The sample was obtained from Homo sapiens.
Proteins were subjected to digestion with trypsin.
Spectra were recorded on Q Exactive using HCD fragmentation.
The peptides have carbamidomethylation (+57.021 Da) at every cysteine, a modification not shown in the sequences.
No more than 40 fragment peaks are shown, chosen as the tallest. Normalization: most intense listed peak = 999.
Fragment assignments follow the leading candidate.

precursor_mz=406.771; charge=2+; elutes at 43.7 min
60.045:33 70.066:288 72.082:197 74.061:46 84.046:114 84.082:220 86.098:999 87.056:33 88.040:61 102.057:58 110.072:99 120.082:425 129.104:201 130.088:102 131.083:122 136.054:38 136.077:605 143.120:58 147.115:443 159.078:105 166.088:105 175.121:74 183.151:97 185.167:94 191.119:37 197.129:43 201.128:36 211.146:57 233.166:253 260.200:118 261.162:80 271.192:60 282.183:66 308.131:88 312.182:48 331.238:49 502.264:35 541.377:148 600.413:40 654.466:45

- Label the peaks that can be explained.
  147.115 -> y1 +K | 260.200 -> y2 +I | 331.238 -> y3 +A | 541.377 -> y5 +PL | 271.192 -> y5^2 | 654.466 -> y6 +L | 159.078 -> b2 +SA | 129.104 -> y1-H2O | 130.088 -> y1-NH3 | 60.045 -> a1 | 131.083 -> a2 | 183.151 -> internal LP-CO | 211.146 -> internal LP | 282.183 -> internal ALP | 70.066 -> imm P | 84.082 -> imm K-NH3 | 86.098 -> imm L/I

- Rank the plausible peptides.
  SALPLAIK
Chance of being right: 0.99
Runners-up: none found